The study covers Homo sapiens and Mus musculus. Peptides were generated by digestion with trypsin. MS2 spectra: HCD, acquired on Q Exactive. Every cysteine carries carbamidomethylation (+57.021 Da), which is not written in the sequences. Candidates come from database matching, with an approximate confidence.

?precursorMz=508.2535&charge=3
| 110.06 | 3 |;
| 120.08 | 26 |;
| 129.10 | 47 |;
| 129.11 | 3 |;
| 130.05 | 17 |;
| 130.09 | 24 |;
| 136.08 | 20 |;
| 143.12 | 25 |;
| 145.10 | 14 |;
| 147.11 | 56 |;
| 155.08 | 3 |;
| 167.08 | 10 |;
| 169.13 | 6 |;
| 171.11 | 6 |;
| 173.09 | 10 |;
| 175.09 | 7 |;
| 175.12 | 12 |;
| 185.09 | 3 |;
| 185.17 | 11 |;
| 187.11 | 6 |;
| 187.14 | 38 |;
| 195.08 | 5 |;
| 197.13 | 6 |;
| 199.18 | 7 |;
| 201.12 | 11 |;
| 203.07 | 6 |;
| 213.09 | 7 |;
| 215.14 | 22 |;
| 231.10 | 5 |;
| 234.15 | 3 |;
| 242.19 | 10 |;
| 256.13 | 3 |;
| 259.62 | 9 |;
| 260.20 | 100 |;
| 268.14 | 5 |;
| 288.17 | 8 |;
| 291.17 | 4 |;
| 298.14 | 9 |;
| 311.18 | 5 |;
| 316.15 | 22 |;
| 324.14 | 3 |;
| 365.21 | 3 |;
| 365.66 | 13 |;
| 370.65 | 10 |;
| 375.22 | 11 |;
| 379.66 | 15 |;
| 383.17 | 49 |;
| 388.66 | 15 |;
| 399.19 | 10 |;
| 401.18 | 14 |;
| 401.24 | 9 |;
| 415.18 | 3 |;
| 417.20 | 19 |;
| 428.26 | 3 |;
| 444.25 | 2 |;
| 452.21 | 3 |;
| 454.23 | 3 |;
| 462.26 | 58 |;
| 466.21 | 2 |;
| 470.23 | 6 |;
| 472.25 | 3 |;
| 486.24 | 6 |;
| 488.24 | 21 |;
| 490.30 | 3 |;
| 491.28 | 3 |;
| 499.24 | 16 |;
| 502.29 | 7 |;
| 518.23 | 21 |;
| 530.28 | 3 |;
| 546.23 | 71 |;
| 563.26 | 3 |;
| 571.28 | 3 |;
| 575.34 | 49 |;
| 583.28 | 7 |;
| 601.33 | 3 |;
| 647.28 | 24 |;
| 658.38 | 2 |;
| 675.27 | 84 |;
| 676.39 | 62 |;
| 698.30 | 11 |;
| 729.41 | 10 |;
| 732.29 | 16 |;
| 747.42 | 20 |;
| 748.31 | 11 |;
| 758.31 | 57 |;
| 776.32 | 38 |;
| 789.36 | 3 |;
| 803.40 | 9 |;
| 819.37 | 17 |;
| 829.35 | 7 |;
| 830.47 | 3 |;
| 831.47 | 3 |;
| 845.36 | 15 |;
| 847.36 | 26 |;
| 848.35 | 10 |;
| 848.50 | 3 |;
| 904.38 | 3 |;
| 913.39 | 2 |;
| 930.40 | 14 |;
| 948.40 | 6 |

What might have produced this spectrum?
[Gln->pyro-Glu]-QRDYETATLSDIK (very strong, 99%)

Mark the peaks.
129.10 → y_1-H2O
129.11 → immonium R
130.09 → y_1-NH3
136.08 → immonium Y
145.10 → internal-TA-CO
147.11 → y_1
155.08 → internal-TA-H2O
173.09 → internal-TA
187.14 → internal-TL-CO
197.13 → internal-TL-H2O
201.12 → internal-LS
203.07 → internal-SD
213.09 → internal-ET-H2O
215.14 → internal-TL
231.10 → internal-ET
242.19 → y_2-H2O
260.20 → y_2
268.14 → b_2
288.17 → y_5(2+)
298.14 → internal-LSD-H2O
316.15 → internal-LSD
365.21 → y_7-H2O(2+)
375.22 → y_3
379.66 → b_6-H2O(2+)
383.17 → b_3
388.66 → b_6(2+)
415.18 → b_7-H2O(2+)
417.20 → internal-TLSD
444.25 → y_4-H2O
462.26 → y_4
518.23 → a_4
546.23 → b_4
575.34 → y_5
647.28 → a_5
658.38 → y_6-H2O
675.27 → b_5
676.39 → y_6
729.41 → y_7-H2O
747.42 → y_7
758.31 → b_6-H2O
776.32 → b_6
819.37 → a_7
829.35 → b_7-H2O
847.36 → b_7
930.40 → b_8-H2O
948.40 → b_8

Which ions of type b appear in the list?
b2, b3, b4, b5, b6, b7 and b8.

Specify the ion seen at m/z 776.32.
It is b_6 at m/z 776.32: the first 6 residues (QRDYET), charge 1+.

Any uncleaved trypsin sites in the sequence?
Missed cleavages: 1; C-terminal to R2.

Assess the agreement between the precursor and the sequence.
Referenced to the computed m/z of 508.2510, the error is +5.0 ppm.